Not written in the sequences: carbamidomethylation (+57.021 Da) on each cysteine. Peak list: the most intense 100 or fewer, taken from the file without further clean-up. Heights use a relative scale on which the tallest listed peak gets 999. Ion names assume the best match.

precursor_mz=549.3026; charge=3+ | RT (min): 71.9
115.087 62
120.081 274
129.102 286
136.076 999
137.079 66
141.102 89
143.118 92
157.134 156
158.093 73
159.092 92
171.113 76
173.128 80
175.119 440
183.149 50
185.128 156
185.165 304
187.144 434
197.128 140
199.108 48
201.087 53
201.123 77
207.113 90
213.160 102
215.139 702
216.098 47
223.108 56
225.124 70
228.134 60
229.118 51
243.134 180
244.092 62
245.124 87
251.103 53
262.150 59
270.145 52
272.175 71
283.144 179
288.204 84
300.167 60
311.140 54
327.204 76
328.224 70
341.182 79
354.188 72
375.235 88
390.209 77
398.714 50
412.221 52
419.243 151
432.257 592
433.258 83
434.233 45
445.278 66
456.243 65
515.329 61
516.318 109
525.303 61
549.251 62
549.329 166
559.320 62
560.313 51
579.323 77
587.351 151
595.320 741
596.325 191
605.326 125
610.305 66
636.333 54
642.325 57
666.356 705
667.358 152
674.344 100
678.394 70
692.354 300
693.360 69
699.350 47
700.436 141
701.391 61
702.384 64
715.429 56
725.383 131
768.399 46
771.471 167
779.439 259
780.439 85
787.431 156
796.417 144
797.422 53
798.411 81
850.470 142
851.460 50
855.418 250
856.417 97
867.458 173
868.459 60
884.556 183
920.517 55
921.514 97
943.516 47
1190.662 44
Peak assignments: y1 175.119; y2 262.150; y3 375.235; y4 432.257; y5 595.320; y6 666.356; y7 779.439; y8 850.470; y9 921.514; y12 1190.662; b2 213.160; b3 327.204; b4 456.243; b7 725.383; b8 796.417; b9 867.458; y1-NH3 158.093; y2-NH3 245.124; b6-H2O 636.333; a2 185.165; int(GL-CO) 143.118; int(AL-CO) 157.134; int(GL) 171.113; int(LS-CO) 173.128; int(AL) 185.128; int(PT) 199.108; int(LS) 201.123; int(NE-CO) 216.098; int(NE) 244.092; int(PTA) 270.145; int(PTAA) 341.182; int(PTAAA) 412.221; int(PTAAAL) 525.303; imm Y 136.076; imm Y M+1 137.079; y4 M+1 433.258; y5 M+1 596.325; y6 M+1 667.358; y7 M+1 780.439; b8 M+1 797.422; b9 M+1 868.459
Leading candidate: LVNEPTAAALAYGLSR - near certain
Modifications: none | Chemical formula: C73H120N20O23 | Monoisotopic mass: 1644.8835 Da | Mass error: +1.5 ppm | Bond coverage: 12 of 15 | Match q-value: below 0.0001 | Protein's organism: Myxococcus xanthus | Residues the ladder does not order: L1-V2, P5-A7
Apparently also in the isolation window: TLLAIAAGLQK (2+), giving b2 215.139; b3 328.224; y4 445.278; y5 516.318; y6 587.351; y7 700.436; y8 771.471; y9 884.556

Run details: Sample from Myxococcus xanthus DK 1622. Sample conditions: strain: DK1622 derivative. Proteolysis: trypsin. These spectra were measured on Q Exactive.